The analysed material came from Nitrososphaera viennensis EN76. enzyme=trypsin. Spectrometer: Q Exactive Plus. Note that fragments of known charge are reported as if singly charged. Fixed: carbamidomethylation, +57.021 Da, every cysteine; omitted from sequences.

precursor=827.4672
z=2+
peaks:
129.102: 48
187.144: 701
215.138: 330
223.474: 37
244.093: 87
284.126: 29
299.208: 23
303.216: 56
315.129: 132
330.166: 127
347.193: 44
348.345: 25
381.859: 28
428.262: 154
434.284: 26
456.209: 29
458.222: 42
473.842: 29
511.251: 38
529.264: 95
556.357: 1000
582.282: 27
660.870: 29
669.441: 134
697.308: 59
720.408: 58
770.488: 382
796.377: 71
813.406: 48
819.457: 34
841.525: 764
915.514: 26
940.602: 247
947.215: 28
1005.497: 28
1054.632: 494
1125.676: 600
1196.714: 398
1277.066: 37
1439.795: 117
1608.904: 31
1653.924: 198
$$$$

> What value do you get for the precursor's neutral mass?
From (m/z − 1.00728) × 2 we get 1652.920 Da.

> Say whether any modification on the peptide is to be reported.
No modification to report.

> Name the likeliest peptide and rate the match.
{"TIDQAANVATLPGVRK": 0.99}

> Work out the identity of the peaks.
y2 303.216, y5 556.357, y6 669.441, y7 770.488, y8 841.525, y9 940.602, y10 1054.632, y11 1125.676, y12 1196.714, y14 1439.795, y14^2 720.408, b2 215.138, b3 330.166, b4 458.222, b5 529.264, b8 813.406, y1-H2O 129.102, b5-H2O 511.251, b6-H2O 582.282, b7-NH3 697.308, b8-NH3 796.377, a2 187.144, precursor 1653.924, internal DQ 244.093, internal DQA 315.129

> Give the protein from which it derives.
tRNA-splicing ligase RtcB (rtcB, A0A060HJR9), residues 51 to 66.

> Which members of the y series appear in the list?
y2, y5, y6, y7, y8, y9, y10, y11, y12 and y14.